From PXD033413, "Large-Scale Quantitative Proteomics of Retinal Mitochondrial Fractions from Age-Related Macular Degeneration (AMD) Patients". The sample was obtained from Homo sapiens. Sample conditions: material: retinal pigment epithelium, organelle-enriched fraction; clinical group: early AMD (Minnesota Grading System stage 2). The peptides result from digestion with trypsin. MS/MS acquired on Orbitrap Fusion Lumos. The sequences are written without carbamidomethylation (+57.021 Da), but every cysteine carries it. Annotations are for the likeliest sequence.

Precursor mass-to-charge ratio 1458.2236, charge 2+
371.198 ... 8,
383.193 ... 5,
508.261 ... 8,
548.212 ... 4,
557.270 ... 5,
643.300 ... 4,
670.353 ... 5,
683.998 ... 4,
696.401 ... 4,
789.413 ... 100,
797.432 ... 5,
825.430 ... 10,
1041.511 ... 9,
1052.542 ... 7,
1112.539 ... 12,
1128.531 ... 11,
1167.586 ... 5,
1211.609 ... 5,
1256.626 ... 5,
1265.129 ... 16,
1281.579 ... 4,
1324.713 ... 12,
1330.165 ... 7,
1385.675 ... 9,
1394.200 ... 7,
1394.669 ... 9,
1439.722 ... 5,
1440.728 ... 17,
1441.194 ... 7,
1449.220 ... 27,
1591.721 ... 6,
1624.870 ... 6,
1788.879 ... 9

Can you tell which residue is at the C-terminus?
Lysine (K)

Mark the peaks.
371.198 y3 | 508.261 y4 | 696.401 b6 | 797.432 b7 | 825.430 y7 | 1041.511 y9 | 1112.539 y10 | 1128.531 b10 | 1211.609 y11 | 1256.626 y23-NH3^2 | 1265.129 y23^2 | 1324.713 y12 | 1439.722 y13 | 1449.220 precursor-H2O^2 | 1591.721 b14 | 1624.870 y15

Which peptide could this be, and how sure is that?
1. EKEPVLTSEDYGKDLVASEGLFHSHK: almost certain, 99%

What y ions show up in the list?
y3, y4, y7, y9, y10, y11, y12, y13, y15 and y23.

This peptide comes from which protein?
Spectrin alpha chain, erythrocytic 1 (SPTA1, P02549), residues 282 to 307.

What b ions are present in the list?
b6, b7, b10 and b14.